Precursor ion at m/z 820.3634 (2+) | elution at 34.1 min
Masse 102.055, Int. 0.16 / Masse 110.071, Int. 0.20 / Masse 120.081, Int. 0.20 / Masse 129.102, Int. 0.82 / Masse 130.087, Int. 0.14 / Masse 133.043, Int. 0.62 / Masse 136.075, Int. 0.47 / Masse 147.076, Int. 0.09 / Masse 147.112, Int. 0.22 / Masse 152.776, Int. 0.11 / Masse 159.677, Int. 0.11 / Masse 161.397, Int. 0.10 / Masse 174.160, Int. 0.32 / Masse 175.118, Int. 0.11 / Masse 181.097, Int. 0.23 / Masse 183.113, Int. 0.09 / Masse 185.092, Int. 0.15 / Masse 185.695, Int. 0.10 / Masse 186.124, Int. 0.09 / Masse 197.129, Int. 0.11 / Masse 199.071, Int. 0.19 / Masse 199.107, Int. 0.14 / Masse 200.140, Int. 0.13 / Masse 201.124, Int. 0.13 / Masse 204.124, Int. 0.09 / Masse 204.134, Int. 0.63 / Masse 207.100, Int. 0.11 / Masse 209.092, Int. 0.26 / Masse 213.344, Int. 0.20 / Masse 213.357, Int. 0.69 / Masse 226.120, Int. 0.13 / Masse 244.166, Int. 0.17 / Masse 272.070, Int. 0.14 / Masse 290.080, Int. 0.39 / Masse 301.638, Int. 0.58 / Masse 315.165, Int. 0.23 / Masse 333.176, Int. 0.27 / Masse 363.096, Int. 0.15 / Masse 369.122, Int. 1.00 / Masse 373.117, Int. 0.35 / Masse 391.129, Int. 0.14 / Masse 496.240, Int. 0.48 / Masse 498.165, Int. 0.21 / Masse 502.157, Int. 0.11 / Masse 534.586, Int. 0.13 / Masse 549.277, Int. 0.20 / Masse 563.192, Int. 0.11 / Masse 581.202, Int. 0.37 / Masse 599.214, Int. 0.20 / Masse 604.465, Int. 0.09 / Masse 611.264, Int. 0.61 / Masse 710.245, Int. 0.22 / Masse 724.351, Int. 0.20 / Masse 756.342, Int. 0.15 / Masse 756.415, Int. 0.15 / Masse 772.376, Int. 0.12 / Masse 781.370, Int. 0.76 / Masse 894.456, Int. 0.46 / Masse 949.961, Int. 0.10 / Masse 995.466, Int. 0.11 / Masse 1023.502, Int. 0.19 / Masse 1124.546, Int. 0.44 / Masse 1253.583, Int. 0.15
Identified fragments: 147.112 [y1], 204.134 [y2], 333.176 [y3], 496.240 [y4], 611.264 [y5], 724.351 [y6], 781.370 [y7], 894.456 [y8], 1023.502 [y9], 1124.546 [y10], 1253.583 [y11], 129.102 [y1-H2O], 130.087 [y1-NH3], 186.124 [y2-H2O], 315.165 [y3-H2O], 209.092 [b2-H2O], 369.122 [b3-H2O], 498.165 [b4-H2O], 599.214 [b5-H2O], 102.055 [a1], 199.107 [a2], 272.070 [C(cam)E-H2O internal], 290.080 [C(cam)E internal], 373.117 [C(cam)ET-H2O internal], 391.129 [C(cam)ET internal], 133.043 [imm(C(cam))], 136.075 [imm(Y)]
What it could be:
#1 EPC(cam)ETELGLN(deam)YEGK	confident
Modifications: carbamidomethylation on C3 and deamidation on N10 | Elemental formula: C69H106N16O28S | Calculated mass: 1638.7083 Da | Precursor error: +2.4 ppm | Bond coverage: 11 of 13 | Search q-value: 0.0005 | From protein: Prothrombin (f2.S, Q6DFJ5) | Organism: Xenopus laevis | Precursor neutral mass: 1638.712 Da

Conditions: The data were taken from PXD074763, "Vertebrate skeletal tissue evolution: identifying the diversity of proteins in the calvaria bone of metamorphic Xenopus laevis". Sample source (organism): Xenopus laevis. Conditions of this sample: material: calvaria bone (frontoparietal); time: stage NF60 (metamorphic tadpole). enzyme=trypsin. Acquisition details: instrument Q Exactive HF-X, fragmentation HCD.